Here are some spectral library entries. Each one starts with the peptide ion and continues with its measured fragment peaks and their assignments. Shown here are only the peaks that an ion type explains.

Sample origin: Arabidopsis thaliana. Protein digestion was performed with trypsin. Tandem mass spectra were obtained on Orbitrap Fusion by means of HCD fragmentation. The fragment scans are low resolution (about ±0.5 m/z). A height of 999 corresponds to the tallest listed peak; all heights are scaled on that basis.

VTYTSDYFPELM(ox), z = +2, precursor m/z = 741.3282
{201.09, 145} [b2] {261.16, 225} [y2-H2O] {279.12, 873} [y2] {346.25, 144} [b3-H2O] {390.20, 109} [y3-H2O] {487.33, 148} [y4-H2O] {505.29, 999} [y4] {506.16, 316} [y4 isotope]
{534.36, 113} [b5-H2O] {649.39, 108} [b6-H2O] {652.46, 302} [y5] {653.51, 110} [y5 isotope] {667.43, 97} [b6] {830.60, 111} [b7] {831.61, 66} [b7 isotope] {959.55, 110} [b8-H2O]
{977.63, 65} [b8]
How sure: firm

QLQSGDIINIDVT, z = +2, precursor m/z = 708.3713
{201.21, 257} [y2-H2O] {219.09, 349} [y2] {242.19, 240} [b2] {352.22, 545} [b3-H2O] {370.21, 216} [b3] {514.41, 224} [b5] {611.32, 258} [b6-H2O] {612.32, 580} [b6-NH3]
{613.34, 230} [b6-NH3 isotope] {629.43, 471} [b6] {724.48, 362} [b7-H2O] {725.45, 636} [b7-NH3] {742.53, 999} [b7] {743.44, 467} [b7 isotope] {837.65, 406} [b8-H2O] {855.55, 394} [b8]
{969.72, 397} [b9]
How sure: firm

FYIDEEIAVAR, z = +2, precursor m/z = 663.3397
{229.19, 53} [y2-NH3] {246.24, 63} [y2] {283.21, 692} [a2] {311.16, 329} [b2] {345.42, 53} [y3] {416.35, 157} [y4] {417.30, 47} [y4 isotope] {529.42, 172} [y5]
{530.24, 54} [y5 isotope] {539.27, 44} [b4] {658.51, 196} [y6] {659.52, 68} [y6 isotope] {787.60, 261} [y7] {788.48, 75} [y7 isotope] {902.67, 909} [y8] {903.70, 305} [y8 isotope]
{1015.80, 999} [y9] {1016.81, 342} [y9 isotope] {1080.72, 60} [b9] {1081.66, 52} [b9 isotope] {1178.87, 82} [y10]
How sure: firm

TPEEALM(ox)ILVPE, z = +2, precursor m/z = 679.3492
{227.13, 21} [y2-H2O] {245.12, 999} [y2] {344.26, 21} [y3] {528.35, 60} [b5] {529.17, 15} [b5 isotope] {613.43, 25} [a6] {623.41, 47} [b6-H2O] {641.40, 71} [b6]
{642.40, 15} [b6 isotope] {770.46, 55} [b7-H2O] {771.42, 16} [b7-H2O isotope] {788.47, 150} [b7] {789.48, 53} [b7 isotope] {883.48, 35} [b8-H2O] {901.61, 207} [y8] {902.62, 104} [y8 isotope]
{996.73, 33} [b9-H2O] {1014.67, 77} [b9]
How sure: firm